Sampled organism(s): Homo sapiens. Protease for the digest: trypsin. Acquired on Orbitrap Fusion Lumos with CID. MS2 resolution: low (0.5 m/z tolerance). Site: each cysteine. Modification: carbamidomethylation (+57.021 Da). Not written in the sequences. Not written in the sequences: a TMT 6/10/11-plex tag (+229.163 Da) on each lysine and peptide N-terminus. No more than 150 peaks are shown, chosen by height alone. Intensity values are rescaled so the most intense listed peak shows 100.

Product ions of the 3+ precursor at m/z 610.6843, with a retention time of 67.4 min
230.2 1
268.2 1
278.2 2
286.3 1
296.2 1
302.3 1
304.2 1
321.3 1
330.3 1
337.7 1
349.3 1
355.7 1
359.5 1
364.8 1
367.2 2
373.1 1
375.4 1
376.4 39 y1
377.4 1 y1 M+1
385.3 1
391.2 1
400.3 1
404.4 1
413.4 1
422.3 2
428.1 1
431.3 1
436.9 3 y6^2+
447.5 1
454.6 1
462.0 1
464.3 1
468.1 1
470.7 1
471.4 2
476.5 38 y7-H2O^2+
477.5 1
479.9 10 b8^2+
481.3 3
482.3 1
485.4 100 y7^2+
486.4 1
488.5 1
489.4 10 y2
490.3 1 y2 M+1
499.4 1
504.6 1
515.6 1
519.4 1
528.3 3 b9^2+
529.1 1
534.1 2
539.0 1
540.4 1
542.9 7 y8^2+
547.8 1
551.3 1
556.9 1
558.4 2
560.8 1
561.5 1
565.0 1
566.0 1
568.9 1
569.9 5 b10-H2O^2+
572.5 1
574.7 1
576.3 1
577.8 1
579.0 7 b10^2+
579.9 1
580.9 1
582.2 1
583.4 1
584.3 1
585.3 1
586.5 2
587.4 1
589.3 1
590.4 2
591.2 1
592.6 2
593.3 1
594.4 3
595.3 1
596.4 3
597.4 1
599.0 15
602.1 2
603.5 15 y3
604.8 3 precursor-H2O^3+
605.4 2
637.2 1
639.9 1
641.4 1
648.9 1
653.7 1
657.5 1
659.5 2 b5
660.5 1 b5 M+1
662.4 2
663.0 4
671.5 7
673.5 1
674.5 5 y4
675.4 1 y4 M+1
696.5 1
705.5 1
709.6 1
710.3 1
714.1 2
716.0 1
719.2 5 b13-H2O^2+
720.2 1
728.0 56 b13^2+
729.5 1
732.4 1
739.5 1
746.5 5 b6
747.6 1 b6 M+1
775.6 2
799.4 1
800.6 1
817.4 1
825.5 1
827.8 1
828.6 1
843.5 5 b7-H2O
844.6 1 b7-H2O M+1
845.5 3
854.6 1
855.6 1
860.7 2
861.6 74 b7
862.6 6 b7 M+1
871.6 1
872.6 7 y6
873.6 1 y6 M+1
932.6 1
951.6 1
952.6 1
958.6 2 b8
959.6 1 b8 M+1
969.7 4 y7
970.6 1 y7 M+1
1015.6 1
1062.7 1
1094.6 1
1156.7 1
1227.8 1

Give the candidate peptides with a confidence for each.
- GIASTSDPPTANIK (very strong, 99%)

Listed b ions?
b5, b6, b7, b8, b9, b10 and b13.

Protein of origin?
Nucleoprotein TPR (TPR, P12270), residues 1657 to 1670.